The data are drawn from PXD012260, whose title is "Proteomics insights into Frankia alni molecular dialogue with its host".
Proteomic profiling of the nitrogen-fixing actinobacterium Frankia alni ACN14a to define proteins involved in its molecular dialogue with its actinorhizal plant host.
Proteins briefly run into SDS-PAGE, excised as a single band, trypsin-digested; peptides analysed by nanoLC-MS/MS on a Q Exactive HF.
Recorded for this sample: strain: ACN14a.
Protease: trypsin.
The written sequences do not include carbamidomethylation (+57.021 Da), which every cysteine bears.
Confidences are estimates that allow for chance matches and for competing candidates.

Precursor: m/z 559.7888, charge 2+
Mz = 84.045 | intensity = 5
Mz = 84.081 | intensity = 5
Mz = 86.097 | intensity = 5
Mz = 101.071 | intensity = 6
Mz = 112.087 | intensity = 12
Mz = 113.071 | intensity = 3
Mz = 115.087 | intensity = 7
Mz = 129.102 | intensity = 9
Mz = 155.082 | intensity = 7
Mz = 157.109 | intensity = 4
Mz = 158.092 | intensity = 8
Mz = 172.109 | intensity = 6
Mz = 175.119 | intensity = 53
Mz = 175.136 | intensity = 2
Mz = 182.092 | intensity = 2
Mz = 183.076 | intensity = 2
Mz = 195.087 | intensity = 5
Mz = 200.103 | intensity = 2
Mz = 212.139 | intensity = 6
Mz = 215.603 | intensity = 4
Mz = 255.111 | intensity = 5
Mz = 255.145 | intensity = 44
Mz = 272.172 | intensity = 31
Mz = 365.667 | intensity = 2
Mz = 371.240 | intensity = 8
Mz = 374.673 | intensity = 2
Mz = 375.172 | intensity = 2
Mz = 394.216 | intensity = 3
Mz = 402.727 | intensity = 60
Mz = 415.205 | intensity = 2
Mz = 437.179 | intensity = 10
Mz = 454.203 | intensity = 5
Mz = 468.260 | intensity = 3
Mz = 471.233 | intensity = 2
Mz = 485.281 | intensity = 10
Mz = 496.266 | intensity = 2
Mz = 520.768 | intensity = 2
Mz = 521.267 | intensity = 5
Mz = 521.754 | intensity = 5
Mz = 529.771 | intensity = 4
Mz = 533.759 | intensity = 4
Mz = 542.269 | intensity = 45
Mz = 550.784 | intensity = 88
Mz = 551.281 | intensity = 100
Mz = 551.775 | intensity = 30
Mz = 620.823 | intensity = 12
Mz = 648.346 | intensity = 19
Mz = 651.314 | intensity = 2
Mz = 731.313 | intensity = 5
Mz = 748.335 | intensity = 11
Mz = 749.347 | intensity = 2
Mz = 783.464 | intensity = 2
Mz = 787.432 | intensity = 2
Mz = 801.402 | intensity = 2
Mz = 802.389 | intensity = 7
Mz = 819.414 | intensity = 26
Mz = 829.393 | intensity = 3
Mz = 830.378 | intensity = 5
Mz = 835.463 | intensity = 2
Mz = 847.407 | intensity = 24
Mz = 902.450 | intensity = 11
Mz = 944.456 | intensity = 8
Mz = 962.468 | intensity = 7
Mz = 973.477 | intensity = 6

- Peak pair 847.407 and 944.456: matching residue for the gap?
  The two peaks differ by 97.049; this matches proline (P), residue mass 97.053.

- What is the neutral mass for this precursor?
  Subtract 1.00728 from the m/z and multiply the result by 2: 1117.563 Da.

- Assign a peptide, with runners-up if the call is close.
  1. QADRYNVPR, 99%

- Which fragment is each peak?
  84.045: imm. Q-17
101.071: a1
112.087: imm. R-17
157.109: y1-18
158.092: y1-17
172.109: a2
175.119: y1
182.092: b2-18
183.076: b2-17
200.103: b2
255.145: y2-17
272.172: y2
365.667: b6-18^2+
371.240: y3
374.673: b6^2+
394.216: y6-17^2+
402.727: y6^2+
415.205: b7-18^2+
454.203: b4-17
468.260: y4-17
471.233: b4
485.281: y4
550.784: precursor-18^2+
551.281: precursor-17^2+
648.346: y5
731.313: b6-17
748.335: b6
819.414: a7
829.393: b7-18
830.378: b7-17
847.407: b7
902.450: y7-17
944.456: b8
973.477: y8-17

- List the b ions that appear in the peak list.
  b2, b4, b6, b7 and b8.

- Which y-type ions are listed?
  y1, y2, y3, y4, y5 and y6.

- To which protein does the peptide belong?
  Elongation factor G (fusA, Q0RRS4), residues 124 to 132.

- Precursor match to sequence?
  The mass error is +0.2 ppm, as the calculated m/z is 559.7887.